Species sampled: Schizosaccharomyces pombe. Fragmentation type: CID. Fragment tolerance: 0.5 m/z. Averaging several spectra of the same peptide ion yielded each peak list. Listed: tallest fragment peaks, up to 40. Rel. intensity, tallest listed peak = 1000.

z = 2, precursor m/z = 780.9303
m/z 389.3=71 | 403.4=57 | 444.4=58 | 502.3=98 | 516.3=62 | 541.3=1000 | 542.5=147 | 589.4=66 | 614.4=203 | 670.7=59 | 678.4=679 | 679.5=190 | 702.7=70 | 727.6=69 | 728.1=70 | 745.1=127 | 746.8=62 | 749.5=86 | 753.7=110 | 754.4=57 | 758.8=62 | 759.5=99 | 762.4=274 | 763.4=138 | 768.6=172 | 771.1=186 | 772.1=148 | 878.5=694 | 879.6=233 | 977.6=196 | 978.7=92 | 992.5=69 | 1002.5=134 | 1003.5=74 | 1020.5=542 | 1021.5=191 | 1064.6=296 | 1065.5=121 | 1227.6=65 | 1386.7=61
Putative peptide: YGIYSVSLHPGVIR (0.99)
Elemental formula: C73H113N19O19
Calculated monoisotopic mass: 1559.8460 Da
Intensity explained: 67%
Bonds covered: 8 of 13
From protein: Uncharacterized oxidoreductase C736.13 (SPCC736.13, O74959)
Position in protein: 234-247
Protein's organism: Schizosaccharomyces pombe
Marked peaks: 444.4 = y4, 541.3 = y5, 678.4 = y6, 878.5 = y8, 977.6 = y9, 1064.6 = y10, 1227.6 = y11, 614.4 = y11^2+, 1020.5 = b9, 1386.7 = b13, 1002.5 = b9-H2O, 992.5 = a9, 679.5 = y6 M+1, 879.6 = y8 M+1, 978.7 = y9 M+1, 1021.5 = b9 M+1, 1065.5 = y10 M+1